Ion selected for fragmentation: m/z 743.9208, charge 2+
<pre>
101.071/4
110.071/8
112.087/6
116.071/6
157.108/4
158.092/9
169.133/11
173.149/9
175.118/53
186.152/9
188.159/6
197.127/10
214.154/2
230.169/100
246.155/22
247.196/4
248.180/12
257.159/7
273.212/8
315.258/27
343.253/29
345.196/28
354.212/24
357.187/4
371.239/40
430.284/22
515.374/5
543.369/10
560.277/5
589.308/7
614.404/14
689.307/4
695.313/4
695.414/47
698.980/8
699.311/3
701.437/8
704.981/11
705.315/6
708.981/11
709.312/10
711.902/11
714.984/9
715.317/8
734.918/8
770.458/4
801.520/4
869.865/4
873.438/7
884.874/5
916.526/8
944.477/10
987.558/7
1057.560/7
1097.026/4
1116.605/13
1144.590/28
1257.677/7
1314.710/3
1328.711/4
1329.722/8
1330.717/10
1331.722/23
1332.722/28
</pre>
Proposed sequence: [+229.1629]-ISLASSQAEPVR (prob. 99%)
Modifications: a TMT 6/10/11-plex tag on the N-terminus
Error: -5.6 ppm
Matched intensity: 57%
Protein match: Proliferation marker protein Ki-67 (Mki67, E9PVX6)
Protein positions: 1940-1951
Taxon: Mus musculus
Neutral mass: 1485.827 Da
Labelled peaks: tag ion (230.169), y1 (175.118), y3 (371.239), b1 (343.253), y11 (1144.590), a1 (315.258), y3-NH3 (354.212), b2 (430.284), b4 (614.404), b9 (1116.605), internal PV-CO (169.133), y9 (944.477), b3 (543.369), internal PV (197.127), y1-NH3 (158.092), precursor-H2O++ (734.918), b7 (916.526), b5 (701.437), b8 (987.558), y8 (873.438), y10 (1057.560), y2-NH3 (257.159), R-NH3 immonium (112.087), a3 (515.374), y1-H2O (157.108), b6-H2O (770.458), Q immonium (101.071)

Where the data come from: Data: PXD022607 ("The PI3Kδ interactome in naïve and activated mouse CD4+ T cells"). Species of origin: Mus musculus. The sample: material: CD4+ T cell blasts; extract: streptavidin affinity purification; mixed: p110δ-AviTag vs control pull-down, unstimulated vs TCR-stimulated. The digest was prepared with trypsin. Instrument: Q Exactive Plus, HCD.